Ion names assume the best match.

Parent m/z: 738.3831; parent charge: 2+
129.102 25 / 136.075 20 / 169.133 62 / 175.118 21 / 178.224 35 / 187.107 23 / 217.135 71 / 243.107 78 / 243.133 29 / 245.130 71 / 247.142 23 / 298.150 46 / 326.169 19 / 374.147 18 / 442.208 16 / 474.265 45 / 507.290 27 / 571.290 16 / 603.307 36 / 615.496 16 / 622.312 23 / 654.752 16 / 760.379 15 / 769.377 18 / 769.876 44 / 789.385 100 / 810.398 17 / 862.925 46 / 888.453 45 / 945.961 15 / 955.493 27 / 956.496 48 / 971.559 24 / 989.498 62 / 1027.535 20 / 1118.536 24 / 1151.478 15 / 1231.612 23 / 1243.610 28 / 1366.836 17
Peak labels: y1 +R at 175.12, y4 +GLE at 474.27, y5 +E at 603.31, y6 +W at 789.39, y7 +V at 888.45, y8 +T at 989.50, y9 +E at 1118.54, b2 +LM at 245.13, a2 at 217.14
Suggested sequence: LMLETVWEGLER 99%
Modifications: none; Elemental formula: C66H106N16O20S; Precursor error: +1.8 ppm; Intensity explained: 36%; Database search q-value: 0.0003; Source protein: Polyketide synthase (pks, Q3L885); Protein positions: 1650-1661; Species: Mycolicibacterium smegmatis; Neutral mass: 1474.752 Da; Order not shown by the fragments: L1-M2, G9-E11
Another precursor seems to contribute: AGNMLSVFFTDAPVHDFAAAK [z=3] - b3 at 243.11, b4 at 374.15, y5 at 507.29, y6 at 622.31, y9 at 955.49

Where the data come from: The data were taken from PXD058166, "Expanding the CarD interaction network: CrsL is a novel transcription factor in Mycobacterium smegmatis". Organism of origin: Mycolicibacterium smegmatis. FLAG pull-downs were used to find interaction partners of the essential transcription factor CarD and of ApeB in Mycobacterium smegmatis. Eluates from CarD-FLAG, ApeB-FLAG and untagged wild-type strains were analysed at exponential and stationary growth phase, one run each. Sample details: material: cells; genotype: ApeB-FLAG; treatment: anhydrotetracycline induction; dose: 10 ng/mL anhydrotetracycline; time: stationary phase (24 h); medium: Middlebrook 7H9 with 0.2% glycerol and 0.05% Tween 80; extract: anti-FLAG immunoprecipitation eluate. The protease here was trypsin. Instrument used: Orbitrap Fusion Lumos. Fragmentation used: HCD.